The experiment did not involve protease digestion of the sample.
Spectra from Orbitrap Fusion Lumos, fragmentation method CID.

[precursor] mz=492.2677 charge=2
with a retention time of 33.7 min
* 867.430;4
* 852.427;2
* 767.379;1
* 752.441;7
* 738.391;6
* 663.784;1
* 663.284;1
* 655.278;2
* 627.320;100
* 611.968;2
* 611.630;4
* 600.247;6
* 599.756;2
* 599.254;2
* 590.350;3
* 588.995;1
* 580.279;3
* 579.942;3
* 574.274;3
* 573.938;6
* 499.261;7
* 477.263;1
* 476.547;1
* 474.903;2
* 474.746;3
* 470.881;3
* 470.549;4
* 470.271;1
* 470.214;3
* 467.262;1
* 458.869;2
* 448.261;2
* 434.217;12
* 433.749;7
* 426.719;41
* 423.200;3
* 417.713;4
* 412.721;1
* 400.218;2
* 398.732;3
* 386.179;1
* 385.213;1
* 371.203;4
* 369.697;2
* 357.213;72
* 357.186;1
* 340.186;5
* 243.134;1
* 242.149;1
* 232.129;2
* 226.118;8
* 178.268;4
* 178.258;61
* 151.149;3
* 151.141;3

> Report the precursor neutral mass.
The m/z less the proton mass (1.00728), all multiplied by 2, is 982.521 Da.

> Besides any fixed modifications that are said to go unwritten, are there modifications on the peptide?
No, none to report.

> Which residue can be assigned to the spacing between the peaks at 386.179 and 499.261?
Difference 113.082, in line with leucine or isoleucine (L/I) (residue mass 113.084).

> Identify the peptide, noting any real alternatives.
* GRGDIQPQL [strong]

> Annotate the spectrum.
mz,ion
627.32,b(6)
357.21,y(3)
426.72,b(8)²⁺
226.12,int QP
499.26,b(5)
340.19,y(3)-NH3
417.71,b(8)-H2O²⁺
852.43,b(8)
467.26,y(4)-H2O
242.15,y(2)-H2O
386.18,b(4)
243.13,y(2)-NH3

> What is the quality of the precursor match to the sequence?
Error +1.3 ppm vs. calculated m/z 492.2671.